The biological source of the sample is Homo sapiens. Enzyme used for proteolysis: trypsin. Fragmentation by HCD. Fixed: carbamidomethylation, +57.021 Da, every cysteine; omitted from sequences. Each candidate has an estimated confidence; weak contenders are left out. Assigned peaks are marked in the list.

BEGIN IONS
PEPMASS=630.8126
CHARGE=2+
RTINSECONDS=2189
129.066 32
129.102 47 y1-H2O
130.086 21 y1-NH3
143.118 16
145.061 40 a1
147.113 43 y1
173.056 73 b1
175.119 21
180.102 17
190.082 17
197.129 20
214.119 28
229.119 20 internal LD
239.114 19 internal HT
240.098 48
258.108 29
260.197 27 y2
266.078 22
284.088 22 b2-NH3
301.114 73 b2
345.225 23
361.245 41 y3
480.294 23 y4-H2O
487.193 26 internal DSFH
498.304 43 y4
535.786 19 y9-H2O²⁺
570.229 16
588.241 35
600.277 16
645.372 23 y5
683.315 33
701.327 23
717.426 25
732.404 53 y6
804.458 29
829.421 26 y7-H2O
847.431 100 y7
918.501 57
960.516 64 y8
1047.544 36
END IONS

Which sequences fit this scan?
* (+43.01)-EQLDSFHTLK: 0.99

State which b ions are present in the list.
b1 and b2.

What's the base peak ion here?
m/z: 847.431 | Ion: y7 | Description: the last 7 residues (DSFHTLK), charge 1+

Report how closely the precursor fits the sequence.
Compared with the calculated m/z (630.8146), the error amounts to -3.1 ppm.

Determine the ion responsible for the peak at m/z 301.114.
m/z 301.114, ion b2, the first 2 residues (EQ), charge 1+.